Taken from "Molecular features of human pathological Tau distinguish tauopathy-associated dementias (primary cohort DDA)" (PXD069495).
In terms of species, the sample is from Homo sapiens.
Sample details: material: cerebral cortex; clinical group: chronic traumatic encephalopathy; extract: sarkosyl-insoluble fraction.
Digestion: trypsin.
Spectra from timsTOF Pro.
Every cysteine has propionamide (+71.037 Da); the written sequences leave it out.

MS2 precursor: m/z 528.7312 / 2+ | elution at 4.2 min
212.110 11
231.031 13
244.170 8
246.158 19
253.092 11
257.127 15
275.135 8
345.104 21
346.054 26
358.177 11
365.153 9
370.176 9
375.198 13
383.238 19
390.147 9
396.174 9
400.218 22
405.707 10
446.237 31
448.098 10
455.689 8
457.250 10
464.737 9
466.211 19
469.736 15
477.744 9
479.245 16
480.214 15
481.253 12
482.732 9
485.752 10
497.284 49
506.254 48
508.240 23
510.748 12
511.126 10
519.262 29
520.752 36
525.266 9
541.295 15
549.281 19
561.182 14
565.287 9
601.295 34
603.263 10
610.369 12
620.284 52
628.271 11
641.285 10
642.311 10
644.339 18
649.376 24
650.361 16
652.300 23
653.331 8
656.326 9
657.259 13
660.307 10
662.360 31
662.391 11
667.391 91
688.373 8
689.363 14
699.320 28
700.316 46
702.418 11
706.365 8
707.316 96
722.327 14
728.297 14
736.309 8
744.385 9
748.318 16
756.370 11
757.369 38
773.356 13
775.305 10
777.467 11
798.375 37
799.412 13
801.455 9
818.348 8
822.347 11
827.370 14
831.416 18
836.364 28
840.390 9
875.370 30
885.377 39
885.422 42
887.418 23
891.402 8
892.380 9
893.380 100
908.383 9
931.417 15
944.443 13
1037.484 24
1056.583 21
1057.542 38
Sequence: YGESCAEAR - very strong
Formula: C42H65N13O17S | Explained intensity: 20% | Bonds covered: 7 of 8 | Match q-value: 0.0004 | Organism: Homo sapiens
Fragment ions: [(246.158, "y2"), (358.177, "y3-17"), (375.198, "y3"), (446.237, "y4"), (603.263, "y5-17"), (620.284, "y5"), (707.316, "y6"), (818.348, "y7-18"), (836.364, "y7"), (875.370, "y8-18"), (893.380, "y8")]